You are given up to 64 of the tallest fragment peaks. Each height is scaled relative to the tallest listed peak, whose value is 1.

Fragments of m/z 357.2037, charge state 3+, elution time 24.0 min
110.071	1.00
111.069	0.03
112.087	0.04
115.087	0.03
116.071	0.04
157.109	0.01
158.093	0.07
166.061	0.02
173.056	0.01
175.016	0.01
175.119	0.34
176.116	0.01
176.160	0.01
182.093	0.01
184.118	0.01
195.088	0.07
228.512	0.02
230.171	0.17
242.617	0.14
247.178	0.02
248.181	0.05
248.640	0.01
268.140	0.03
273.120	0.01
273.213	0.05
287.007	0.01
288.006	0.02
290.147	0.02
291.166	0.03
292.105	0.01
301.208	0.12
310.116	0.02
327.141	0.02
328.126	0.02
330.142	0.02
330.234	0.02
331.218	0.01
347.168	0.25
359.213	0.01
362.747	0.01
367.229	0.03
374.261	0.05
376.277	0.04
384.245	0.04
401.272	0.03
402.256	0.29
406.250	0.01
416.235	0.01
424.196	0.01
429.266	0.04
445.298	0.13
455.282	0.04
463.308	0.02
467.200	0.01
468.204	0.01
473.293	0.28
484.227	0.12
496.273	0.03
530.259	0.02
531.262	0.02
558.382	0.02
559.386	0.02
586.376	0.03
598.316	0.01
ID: (+229.16)-ATAIHGDR
Confidence: 99%
PTMs: a TMT 6/10/11-plex tag on the N-terminus | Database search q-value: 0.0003 | Measured neutral mass: 1068.589 Da
Assigned peaks:
- immonium H, 110.071
- immonium R-NH3, 112.087
- y1-H2O, 157.109
- y1-NH3, 158.093
- int GD, 173.056
- y1, 175.119
- int HG, 195.088
- cleaved tag, 230.171
- y4²⁺, 242.617
- y2-NH3, 273.120
- a1, 273.213
- y2, 290.147
- b1, 301.208
- int HGD, 310.116
- y3-NH3, 330.142
- y3, 347.168
- a2, 374.261
- b2-H2O, 384.245
- b2, 402.256
- a3, 445.298
- b3-H2O, 455.282
- y4-NH3, 467.200
- b3, 473.293
- y4, 484.227
- a4, 558.382
- b4, 586.376

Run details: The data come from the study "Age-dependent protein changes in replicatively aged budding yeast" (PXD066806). Source species: Saccharomyces cerevisiae. The peptides come from proteins digested with trypsin. Instrument | Q Exactive.